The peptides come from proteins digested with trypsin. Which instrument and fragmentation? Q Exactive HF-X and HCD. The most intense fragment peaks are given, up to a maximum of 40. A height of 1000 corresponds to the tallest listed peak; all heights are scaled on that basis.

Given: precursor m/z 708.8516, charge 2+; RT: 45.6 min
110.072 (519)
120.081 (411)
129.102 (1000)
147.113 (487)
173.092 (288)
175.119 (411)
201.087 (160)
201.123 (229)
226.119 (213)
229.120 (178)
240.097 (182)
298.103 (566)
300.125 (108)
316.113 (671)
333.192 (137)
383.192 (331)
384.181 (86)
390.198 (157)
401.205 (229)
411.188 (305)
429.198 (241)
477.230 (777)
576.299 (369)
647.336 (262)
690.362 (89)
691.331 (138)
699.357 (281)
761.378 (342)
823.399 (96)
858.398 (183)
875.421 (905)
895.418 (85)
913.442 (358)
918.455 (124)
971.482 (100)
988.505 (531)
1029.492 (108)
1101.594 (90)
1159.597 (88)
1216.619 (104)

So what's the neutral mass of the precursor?
M = (m/z − 1.00728) × 2 = 1415.689 Da.

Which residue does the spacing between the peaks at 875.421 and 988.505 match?
gap=113.084; residue=leucine or isoleucine (L/I); residue mass=113.084

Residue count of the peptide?
13 residues.

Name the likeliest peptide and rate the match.
EADLLNNAVSNEK
How sure: 99%

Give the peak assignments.
mz,ion
147.113,y1+
390.198,y3+
477.230,y4+
576.299,y5+
647.336,y6+
761.378,y7+
875.421,y8+
988.505,y9+
1101.594,y10+
1216.619,y11+
201.087,b2+
316.113,b3+
429.198,b4+
129.102,y1-H2O+
858.398,y8-NH3+
971.482,y9-NH3+
298.103,b3-H2O+
411.188,b4-H2O+
823.399,b8-H2O+
173.092,a2+
401.205,a4+
201.123,int. DL-CO
229.120,int. DL

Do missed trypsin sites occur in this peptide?
Count: 0.

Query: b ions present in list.
b2, b3 and b4.

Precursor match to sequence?
m/z calculated: 708.8519. Resulting error: -0.4 ppm.